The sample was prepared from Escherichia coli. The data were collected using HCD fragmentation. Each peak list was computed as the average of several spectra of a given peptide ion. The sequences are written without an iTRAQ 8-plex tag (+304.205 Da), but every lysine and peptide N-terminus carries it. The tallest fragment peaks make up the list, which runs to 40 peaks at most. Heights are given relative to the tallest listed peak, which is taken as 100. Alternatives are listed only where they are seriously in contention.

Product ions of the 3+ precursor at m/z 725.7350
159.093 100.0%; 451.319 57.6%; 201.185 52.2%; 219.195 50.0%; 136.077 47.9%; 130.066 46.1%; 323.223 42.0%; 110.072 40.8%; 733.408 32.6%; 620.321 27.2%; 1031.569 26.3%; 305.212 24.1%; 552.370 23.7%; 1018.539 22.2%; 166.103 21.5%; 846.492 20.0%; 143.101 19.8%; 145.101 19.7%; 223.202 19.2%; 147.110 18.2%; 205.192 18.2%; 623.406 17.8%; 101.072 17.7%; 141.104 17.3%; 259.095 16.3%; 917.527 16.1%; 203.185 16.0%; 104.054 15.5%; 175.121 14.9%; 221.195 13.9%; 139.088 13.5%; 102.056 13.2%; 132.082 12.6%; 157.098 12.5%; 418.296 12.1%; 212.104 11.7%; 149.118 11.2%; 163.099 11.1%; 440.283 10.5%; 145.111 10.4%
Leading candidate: GEEILANWSTFATK
ID confidence: very high, 99%
Next best: none
PTMs: only the fixed ones; Theoretical neutral mass: 2174.1833 Da; Bond coverage: 8 of 13; Residues the ladder does not order: G1-E3, W8-F11
Labelled peaks:
451.319 → y1
552.370 → y2
623.406 → y3
620.321 → b3
733.408 → b4
846.492 → b5
917.527 → b6
1031.569 → b7
102.056 → immonium E
159.093 → immonium W
305.212 → cleaved tag